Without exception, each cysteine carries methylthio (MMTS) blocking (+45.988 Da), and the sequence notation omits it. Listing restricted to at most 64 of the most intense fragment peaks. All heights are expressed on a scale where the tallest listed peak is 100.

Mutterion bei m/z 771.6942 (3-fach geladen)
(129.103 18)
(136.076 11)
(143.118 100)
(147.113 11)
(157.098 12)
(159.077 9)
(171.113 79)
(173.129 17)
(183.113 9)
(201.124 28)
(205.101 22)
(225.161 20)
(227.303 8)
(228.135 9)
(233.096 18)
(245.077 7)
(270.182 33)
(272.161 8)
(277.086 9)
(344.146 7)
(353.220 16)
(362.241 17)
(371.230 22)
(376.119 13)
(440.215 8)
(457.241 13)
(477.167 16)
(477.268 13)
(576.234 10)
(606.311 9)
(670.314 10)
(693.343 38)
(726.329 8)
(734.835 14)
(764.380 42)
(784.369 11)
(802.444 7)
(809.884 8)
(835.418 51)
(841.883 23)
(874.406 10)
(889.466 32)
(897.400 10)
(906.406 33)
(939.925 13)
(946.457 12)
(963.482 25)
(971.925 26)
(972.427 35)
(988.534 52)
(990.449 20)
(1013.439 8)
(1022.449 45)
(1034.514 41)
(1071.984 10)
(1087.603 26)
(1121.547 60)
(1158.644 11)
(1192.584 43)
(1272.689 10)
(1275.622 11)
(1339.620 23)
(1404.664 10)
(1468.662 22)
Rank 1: GLVTMEDVEM(+15.99)ASAQAASEDSKK, probability 0.99
Modifications: oxidation on M10 | Precursor mass error: +4.1 ppm | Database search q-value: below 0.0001 | Order not shown by the fragments: G1-L2, S20-K21
Peak annotations:
147.113 → y1
362.241 → y3
477.268 → y4
606.311 → y5
693.343 → y6
764.380 → y7
835.418 → y8
963.482 → y9
1034.514 → y10
1121.547 → y11
1192.584 → y12
1339.620 → y13
670.314 → y13^2+
1468.662 → y14
734.835 → y14^2+
784.369 → y15^2+
841.883 → y16^2+
906.406 → y17^2+
971.925 → y18^2+
1022.449 → y19^2+
1071.984 → y20^2+
171.113 → b2
270.182 → b3
371.230 → b4
129.103 → y1-H2O
946.457 → y9-NH3
1275.622 → y13-CH4SO
1404.664 → y14-CH4SO
726.329 → y14-NH3^2+
809.884 → y16-CH4SO^2+
874.406 → y17-CH4SO^2+
897.400 → y17-H2O^2+
939.925 → y18-CH4SO^2+
990.449 → y19-CH4SO^2+
1013.439 → y19-H2O^2+
353.220 → b4-H2O
143.118 → a2
159.077 → int. AS
173.129 → int. VT-CO
183.113 → int. VT-H2O
201.124 → int. VT
205.101 → int. TM-CO
233.096 → int. TM
245.077 → int. ED
277.086 → int. EM(+15.99)
344.146 → int. EDV
376.119 → int. MED
477.167 → int. TMED
972.427 → y18^2+ 13C

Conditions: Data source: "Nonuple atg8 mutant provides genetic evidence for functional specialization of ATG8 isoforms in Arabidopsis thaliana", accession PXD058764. Sample species: Arabidopsis thaliana. Sample conditions: strain: Col-0; material: seedlings, 7-day-old; extract: streptavidin pull-down of biotinylated proteins, on-bead trypsin digest. enzyme=trypsin. The instrument was Orbitrap Exploris 480, and the fragmentation method was HCD.